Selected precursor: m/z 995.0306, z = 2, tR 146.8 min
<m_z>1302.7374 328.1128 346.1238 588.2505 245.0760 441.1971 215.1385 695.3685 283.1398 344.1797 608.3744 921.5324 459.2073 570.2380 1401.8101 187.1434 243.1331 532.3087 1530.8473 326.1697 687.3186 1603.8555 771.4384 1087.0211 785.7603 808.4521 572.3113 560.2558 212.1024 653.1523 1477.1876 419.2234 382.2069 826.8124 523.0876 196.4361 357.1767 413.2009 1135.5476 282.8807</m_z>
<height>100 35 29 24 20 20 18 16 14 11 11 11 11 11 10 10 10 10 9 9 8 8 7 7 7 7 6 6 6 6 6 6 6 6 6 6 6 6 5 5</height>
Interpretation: DETLEVPNAVLLYLTGNK
Posterior probability: 99%
PTMs: none
Explained intensity: 83%
Bond coverage: 10 of 17
Protein's organism: Sparus aurata
Measured neutral mass: 1988.047 Da
Marked peaks: 187.1434: internal TL-CO | 212.1024: internal PN | 215.1385: internal TL | 243.1331: internal LE | 245.0760: b2 | 283.1398: internal PNA | 326.1697: internal EVP | 328.1128: b3-H2O | 344.1797: internal ETL | 346.1238: b3 | 382.2069: internal VPNA | 419.2234: y4 | 441.1971: b4-H2O | 459.2073: b4 | 532.3087: y5 | 560.2558: a5 | 570.2380: b5-H2O | 588.2505: b5 | 608.3744: internal PNAVLL | 687.3186: b6 | 695.3685: y6 | 808.4521: y7 | 921.5324: y8 | 1302.7374: y12 | 1401.8101: y13 | 1530.8473: y14

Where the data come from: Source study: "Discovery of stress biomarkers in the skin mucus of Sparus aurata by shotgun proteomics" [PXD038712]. Biological source: Sparus aurata. The sample: material: skin mucus; treatment: hypoxia. Cleaved with trypsin. Data were collected on Q Exactive.